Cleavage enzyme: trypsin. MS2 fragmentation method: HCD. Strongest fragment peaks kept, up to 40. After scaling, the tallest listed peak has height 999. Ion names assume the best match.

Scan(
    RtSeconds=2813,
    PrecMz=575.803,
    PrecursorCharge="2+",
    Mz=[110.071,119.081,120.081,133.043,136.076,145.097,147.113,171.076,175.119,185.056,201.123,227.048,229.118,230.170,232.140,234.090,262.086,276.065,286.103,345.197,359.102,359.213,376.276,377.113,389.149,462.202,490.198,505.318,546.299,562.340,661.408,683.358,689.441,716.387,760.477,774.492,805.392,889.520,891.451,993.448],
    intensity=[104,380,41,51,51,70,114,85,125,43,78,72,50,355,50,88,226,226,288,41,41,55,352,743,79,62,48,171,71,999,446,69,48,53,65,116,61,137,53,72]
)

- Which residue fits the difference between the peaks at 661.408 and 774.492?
  Observed 113.084, residue mass 113.084, matched to leucine or isoleucine (L/I).

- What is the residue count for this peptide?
  A total of 8 residues.

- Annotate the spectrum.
  376.276	y1
505.318	y2
562.340	y3
661.408	y4
774.492	y5
889.520	y6
262.086	b2
377.113	b3
490.198	b4
359.102	b3-H2O
234.090	a2
462.202	a4
201.123	internal DL-CO
229.118	internal DL
276.065	internal C[Carbamidomethyl]D
389.149	internal C[Carbamidomethyl]DL
133.043	Imm-C(cam)
230.170	whole tag

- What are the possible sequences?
  TC[Carbamidomethyl]DLVGEK[TMT6plex]
Confidence in the match: near certain

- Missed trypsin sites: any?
  No missed sites.

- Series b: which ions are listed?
  b2, b3 and b4.

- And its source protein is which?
  Cation-dependent mannose-6-phosphate receptor (M6PR, P20645), residues 31 to 38.